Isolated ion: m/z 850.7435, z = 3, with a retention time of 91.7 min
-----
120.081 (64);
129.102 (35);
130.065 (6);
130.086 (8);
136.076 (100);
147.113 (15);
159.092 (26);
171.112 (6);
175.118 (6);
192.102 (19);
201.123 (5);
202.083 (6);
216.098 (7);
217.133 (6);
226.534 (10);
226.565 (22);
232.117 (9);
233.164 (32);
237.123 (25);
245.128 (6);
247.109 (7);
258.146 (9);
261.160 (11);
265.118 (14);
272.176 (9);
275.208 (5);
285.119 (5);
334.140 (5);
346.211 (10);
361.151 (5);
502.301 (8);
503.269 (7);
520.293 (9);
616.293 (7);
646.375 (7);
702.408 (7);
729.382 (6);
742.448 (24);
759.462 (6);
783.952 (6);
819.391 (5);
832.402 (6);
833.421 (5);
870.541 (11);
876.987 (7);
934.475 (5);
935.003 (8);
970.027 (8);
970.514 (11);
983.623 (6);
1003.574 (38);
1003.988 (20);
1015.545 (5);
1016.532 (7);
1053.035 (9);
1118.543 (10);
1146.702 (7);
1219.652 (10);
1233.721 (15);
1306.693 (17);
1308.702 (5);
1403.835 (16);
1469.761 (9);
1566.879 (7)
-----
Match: IFNGSWNDFYSSEPFIEEIKK
Est. probability: 0.99
Alternatives: none
Formula: C120H168N26O36
Precursor mass error: -1.1 ppm
Share of listed intensity explained: 54%
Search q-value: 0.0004
Protein: Uncharacterized protein (Ferpe_1313, H9UCZ7)
Protein positions: 487-507
Stretches of unproven order: I1-F2, N3-N7, D8-F9, S12-E13, P14-F15, E17-I19
Fragment ions:
immonium F 120.081
y1-H2O 129.102
y1-NH3 130.086
immonium Y 136.076
y1 147.113
immonium W 159.092
internal PF-CO 217.133
a2 233.164
internal PF 245.128
b2 261.160
y2 275.208
y8^2+ 502.301
internal PFIEE 616.293
y5 646.375
internal PFIEEI 729.382
y6-NH3 742.448
y6 759.462
b7 819.391
y8 1003.574
y10 1219.652
y11 1306.693
y12 1469.761

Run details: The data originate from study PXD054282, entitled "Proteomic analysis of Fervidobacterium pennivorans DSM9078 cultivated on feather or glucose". In terms of species, the sample is from Fervidobacterium pennivorans DSM 9078. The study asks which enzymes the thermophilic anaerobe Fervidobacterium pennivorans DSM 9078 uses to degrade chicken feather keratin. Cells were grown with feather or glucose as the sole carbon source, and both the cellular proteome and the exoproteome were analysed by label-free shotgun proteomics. The proteins had been digested by trypsin. Recorded on Orbitrap Exploris 480.